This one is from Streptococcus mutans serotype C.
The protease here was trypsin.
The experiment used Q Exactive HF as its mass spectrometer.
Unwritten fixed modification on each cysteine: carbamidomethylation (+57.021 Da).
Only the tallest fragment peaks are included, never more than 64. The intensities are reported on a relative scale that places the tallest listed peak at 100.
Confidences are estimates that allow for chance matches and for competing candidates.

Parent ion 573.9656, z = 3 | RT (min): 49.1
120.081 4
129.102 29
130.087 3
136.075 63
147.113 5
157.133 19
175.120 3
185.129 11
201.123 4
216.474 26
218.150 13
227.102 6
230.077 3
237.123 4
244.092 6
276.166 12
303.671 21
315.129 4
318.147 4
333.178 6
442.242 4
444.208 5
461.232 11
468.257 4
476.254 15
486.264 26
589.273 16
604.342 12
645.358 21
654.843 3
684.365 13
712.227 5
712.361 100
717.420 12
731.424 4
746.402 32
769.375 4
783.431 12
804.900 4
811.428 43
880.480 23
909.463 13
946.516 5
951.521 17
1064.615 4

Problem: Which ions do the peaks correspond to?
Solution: 129.102 (y1-H2O), 130.087 (y1-NH3), 136.075 (imm(Y)), 147.113 (y1), 201.123 (y2-NH3), 218.150 (y2), 227.102 (int. PE), 244.092 (int. QD), 315.129 (int. QDA), 333.178 (y3), 444.208 (y4-NH3), 461.232 (y4), 468.257 (b4-H2O), 486.264 (b4), 645.358 (y6), 684.365 (a6), 712.361 (b6), 746.402 (y7), 783.431 (a7), 811.428 (b7), 909.463 (y8)

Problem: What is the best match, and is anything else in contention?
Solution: REVTPEVYTAIQDAK (90%)
Likely interfering peptide: LANDEDIAYIKAETR, 3+, precursor 574.63. Ions: 175.120 (y1), 185.129 (b2), 276.166 (y2), 604.342 (y5), 717.420 (y6), 951.521 (y8), 1064.615 (y9)